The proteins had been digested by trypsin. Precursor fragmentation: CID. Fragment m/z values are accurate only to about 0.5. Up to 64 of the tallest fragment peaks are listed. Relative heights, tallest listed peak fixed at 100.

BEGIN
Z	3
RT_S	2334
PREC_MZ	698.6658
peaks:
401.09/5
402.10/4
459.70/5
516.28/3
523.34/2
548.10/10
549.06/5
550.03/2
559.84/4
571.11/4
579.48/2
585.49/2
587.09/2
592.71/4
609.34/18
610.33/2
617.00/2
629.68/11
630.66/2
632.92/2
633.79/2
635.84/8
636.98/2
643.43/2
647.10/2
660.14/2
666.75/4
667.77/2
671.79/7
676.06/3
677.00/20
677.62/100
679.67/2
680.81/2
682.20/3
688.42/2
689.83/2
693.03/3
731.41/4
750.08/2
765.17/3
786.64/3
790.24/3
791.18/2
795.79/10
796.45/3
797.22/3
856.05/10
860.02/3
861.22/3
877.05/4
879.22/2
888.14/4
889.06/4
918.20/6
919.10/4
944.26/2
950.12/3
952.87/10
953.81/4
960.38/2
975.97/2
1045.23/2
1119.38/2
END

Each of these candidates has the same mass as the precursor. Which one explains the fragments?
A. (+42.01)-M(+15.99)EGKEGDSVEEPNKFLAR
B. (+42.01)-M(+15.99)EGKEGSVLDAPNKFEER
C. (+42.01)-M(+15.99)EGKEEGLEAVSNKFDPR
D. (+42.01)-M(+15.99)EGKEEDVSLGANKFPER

D; (+42.01)-M(+15.99)EGKEEDVSLGANKFPER. Tally of matched b and y ions: 8 for A, 11 for B, 9 for C and 21 for D.

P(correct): 0.99
Labelled peaks: 401.09 = y3, 548.10 = y4, 549.06 = y4 13C, 559.84 = y10^2, 609.34 = y11^2, 629.68 = y17-H2O^3, 666.75 = y12^2, 676.06 = y5, 731.41 = y13^2, 790.24 = y6, 791.18 = y6 13C, 795.79 = y14^2, 861.22 = y7, 877.05 = b7, 918.20 = y8, 952.87 = y17^2